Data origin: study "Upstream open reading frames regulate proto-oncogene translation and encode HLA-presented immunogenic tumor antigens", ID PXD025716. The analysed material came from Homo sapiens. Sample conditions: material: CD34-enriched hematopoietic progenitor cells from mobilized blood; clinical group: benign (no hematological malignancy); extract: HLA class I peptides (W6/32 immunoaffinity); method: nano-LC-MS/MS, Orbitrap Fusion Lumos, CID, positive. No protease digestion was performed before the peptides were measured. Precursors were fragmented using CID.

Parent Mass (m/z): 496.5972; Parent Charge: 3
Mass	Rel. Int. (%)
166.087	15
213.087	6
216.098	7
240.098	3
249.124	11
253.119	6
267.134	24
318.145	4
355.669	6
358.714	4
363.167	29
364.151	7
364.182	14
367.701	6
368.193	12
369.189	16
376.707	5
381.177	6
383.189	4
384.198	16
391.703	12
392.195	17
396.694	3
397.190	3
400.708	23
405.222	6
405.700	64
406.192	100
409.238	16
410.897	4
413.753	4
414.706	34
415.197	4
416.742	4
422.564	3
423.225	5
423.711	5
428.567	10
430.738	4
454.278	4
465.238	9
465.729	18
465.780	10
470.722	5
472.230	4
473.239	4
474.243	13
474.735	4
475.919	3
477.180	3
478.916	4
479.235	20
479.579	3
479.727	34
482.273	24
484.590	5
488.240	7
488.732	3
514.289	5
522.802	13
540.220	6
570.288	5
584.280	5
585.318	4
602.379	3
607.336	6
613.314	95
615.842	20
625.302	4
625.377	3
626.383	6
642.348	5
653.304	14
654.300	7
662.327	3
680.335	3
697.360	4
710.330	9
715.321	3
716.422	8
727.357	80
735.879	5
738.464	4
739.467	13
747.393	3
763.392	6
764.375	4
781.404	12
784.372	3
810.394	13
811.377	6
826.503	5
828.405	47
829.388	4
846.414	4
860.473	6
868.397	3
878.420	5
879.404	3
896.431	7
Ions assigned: y4 at 602.379, y5 at 716.422, y5++ at 358.714, y6++ at 409.238, y7++ at 465.780, y8++ at 522.802, y9++ at 615.842, y9+++ at 410.897, b10++ at 642.348, y8-NH3++ at 514.289, b2-H2O at 240.098, b4-H2O at 540.220, b5-H2O at 653.304, b7-H2O at 868.397
Suggested sequence: QEWNLTNIKRW
Confidence: 0.90
Formula: C68H102N20O18
Mass error: +1.1 ppm
Share of listed intensity explained: 10%
Species: Homo sapiens
Measured neutral mass: 1486.770 Da
Order taken from the database: Q1-E2, I8-R10